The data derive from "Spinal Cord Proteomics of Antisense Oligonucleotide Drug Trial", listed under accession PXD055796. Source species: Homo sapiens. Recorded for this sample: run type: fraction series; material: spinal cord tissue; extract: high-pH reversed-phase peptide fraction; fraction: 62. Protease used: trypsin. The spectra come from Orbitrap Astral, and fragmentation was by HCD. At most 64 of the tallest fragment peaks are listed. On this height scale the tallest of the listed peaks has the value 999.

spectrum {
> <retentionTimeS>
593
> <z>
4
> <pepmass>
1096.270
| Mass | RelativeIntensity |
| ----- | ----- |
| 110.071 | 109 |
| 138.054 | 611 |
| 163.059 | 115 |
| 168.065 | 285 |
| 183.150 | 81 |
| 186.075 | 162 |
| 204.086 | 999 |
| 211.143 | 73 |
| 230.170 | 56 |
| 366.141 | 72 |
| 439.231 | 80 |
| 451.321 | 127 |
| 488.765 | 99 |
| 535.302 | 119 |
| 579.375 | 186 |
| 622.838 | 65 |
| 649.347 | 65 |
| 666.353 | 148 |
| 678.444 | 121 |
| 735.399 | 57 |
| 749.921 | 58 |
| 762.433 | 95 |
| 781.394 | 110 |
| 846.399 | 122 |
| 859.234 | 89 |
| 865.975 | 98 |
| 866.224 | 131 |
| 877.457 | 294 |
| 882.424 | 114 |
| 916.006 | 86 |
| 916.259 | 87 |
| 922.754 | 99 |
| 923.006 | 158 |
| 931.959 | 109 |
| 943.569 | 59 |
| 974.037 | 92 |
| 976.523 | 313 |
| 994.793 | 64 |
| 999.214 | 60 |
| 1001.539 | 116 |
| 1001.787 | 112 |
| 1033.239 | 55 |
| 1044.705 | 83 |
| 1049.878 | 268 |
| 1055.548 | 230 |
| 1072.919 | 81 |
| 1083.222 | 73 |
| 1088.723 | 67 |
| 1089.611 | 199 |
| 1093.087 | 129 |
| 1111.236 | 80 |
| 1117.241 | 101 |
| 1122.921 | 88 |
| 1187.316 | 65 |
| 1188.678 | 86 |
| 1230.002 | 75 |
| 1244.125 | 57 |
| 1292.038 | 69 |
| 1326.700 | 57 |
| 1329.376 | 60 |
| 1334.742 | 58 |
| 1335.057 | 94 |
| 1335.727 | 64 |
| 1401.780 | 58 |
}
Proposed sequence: unidentified